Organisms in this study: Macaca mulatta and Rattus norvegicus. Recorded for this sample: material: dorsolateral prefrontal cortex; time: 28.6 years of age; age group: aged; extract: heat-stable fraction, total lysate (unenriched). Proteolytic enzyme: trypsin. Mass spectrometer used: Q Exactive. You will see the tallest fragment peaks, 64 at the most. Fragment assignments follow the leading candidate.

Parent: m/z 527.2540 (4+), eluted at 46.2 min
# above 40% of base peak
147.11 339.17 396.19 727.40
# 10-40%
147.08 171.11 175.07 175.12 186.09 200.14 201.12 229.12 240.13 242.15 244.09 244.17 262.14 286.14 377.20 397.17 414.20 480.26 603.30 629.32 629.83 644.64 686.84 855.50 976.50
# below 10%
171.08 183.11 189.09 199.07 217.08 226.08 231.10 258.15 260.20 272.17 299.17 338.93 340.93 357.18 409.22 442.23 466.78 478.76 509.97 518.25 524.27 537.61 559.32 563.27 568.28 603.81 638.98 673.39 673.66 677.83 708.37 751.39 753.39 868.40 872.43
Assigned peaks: 147.11 y1+ +K; 262.14 y2+ +D; 563.27 y5+ +ATE; 629.32 y11++; 686.84 y12++ +D; 872.43 y15++ +DQK; 644.64 y17+++ +ST; 673.66 y18+++ +S; 175.07 b2+ +SS; 677.83 y12-H2O++; 244.09 b3-H2O+; 147.08 a2+; 480.26 internal-RPPE
Top hit: SSSTDQKDSRPPEKATEDK (prob. 90%)
Monoisotopic mass: 2104.9873 Da | Precursor mass error: -0.2 ppm | Matched intensity: 24% | Cleavages seen: 8 of 18 | Protein's organism: Macaca mulatta | Observed mass: 2104.987 Da | Residues the ladder does not order: S3-T4, D5-K7, S9-K14, A15-E17